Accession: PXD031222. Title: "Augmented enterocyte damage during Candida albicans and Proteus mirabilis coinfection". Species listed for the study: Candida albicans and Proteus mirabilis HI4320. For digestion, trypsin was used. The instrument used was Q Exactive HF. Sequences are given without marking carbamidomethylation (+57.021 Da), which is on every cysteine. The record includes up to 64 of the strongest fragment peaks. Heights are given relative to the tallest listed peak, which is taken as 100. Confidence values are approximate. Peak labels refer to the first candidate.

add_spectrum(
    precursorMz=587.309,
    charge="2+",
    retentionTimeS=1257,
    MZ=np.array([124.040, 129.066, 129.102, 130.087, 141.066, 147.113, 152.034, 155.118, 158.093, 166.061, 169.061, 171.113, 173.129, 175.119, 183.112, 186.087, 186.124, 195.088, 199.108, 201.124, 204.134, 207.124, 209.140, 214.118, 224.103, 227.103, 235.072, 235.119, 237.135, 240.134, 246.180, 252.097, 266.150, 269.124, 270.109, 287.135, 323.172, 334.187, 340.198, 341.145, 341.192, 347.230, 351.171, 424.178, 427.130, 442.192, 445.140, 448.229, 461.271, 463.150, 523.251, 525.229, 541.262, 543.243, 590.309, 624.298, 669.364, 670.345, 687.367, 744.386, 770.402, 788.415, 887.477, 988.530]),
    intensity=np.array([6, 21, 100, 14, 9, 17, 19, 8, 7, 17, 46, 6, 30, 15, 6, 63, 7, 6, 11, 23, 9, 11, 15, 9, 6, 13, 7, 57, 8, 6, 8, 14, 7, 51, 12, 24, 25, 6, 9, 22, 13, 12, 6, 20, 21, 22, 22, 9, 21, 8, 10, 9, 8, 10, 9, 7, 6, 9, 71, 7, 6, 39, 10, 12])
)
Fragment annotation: y1 at 147.113; y2 at 246.180; y3 at 347.230; y4 at 461.271; y5 at 590.309; y6 at 687.367; y7 at 788.415; y8 at 887.477; y9 at 988.530; b2 at 186.087; b3 at 287.135; y1-H2O at 129.102; y1-NH3 at 130.087; y6-NH3 at 670.345; y7-H2O at 770.402; b2-NH3 at 169.061; b3-H2O at 269.124; b3-NH3 at 270.109; a2 at 158.093; int(PEN) at 341.145; int(TPEN) at 442.192; int(PENTV) at 541.262
Putative peptide: GQTVTPENTVK (0.99)
Modifications: none | Chemical formula: C49H84N14O19 | Intensity explained: 52% | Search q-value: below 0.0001 | Species: Proteus mirabilis | Stretches of unproven order: G1-Q2